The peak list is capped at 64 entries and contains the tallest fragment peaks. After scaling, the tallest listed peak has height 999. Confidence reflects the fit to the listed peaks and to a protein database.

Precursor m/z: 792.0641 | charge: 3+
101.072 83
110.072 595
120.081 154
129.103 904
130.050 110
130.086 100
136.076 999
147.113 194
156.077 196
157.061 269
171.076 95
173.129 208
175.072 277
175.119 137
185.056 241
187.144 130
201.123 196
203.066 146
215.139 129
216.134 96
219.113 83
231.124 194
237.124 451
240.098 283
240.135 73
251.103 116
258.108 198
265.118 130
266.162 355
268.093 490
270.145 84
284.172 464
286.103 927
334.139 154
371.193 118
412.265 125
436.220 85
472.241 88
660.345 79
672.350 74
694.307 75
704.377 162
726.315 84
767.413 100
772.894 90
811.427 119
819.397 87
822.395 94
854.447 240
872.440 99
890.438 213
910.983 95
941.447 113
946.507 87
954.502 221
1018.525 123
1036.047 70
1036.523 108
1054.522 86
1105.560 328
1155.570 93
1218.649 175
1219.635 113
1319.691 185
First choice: DSTYSLSSTLTLSKADYEKHK
Probability: 99%
Mods: none | Elemental formula: C103H164N26O38 | Calculated monoisotopic mass: 2373.1700 Da | Intensity explained: 69% | Backbone bonds with an ion: 16 of 20 | Order taken from the database: D1-S2, T9-L10, Y17-E18
Peak assignments:
101.072 83 ?
110.072 595 immonium H
120.081 154 ?
129.103 904 y1-H2O
130.050 110 ?
130.086 100 y1-NH3
136.076 999 immonium Y
147.113 194 y1
156.077 196 ?
157.061 269 ?
171.076 95 ?
173.129 208 internal SL-CO
175.072 277 a2
175.119 137 ?
185.056 241 b2-H2O
187.144 130 internal TL-CO
201.123 196 internal SL
203.066 146 b2
215.139 129 internal TL
216.134 96 internal SK
219.113 83 ?
231.124 194 ?
237.124 451 internal TY-CO
240.098 283 ?
240.135 73 ?
251.103 116 internal YS
258.108 198 ?
265.118 130 internal TY
266.162 355 y2-H2O
268.093 490 ?
270.145 84 ?
284.172 464 y2
286.103 927 b3-H2O
334.139 154 ?
371.193 118 ?
412.265 125 y3
436.220 85 ?
472.241 88 ?
660.345 79 y11(2+)
672.350 74 ?
694.307 75 ?
704.377 162 y5
726.315 84 ?
767.413 100 y13(2+)
772.894 90 ?
811.427 119 ?
819.397 87 y6
822.395 94 ?
854.447 240 y15(2+)
872.440 99 y7-H2O
890.438 213 y7
910.983 95 y16(2+)
941.447 113 ?
946.507 87 ?
954.502 221 y17(2+)
1018.525 123 y8
1036.047 70 y18(2+)
1036.523 108 ?
1054.522 86 ?
1105.560 328 y9
1155.570 93 ?
1218.649 175 y10
1219.635 113 ?
1319.691 185 y11

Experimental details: The sample originates from Homo sapiens. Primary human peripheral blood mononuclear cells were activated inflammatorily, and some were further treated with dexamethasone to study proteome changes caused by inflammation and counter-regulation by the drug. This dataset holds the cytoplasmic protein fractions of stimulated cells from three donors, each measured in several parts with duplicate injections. Sample conditions: material: peripheral blood mononuclear cells; treatment: inflammatory stimulation; extract: cytoplasmic protein fraction; method: Q Exactive, shotgun LC-MS/MS. Enzyme: trypsin. Fragmentation used: HCD.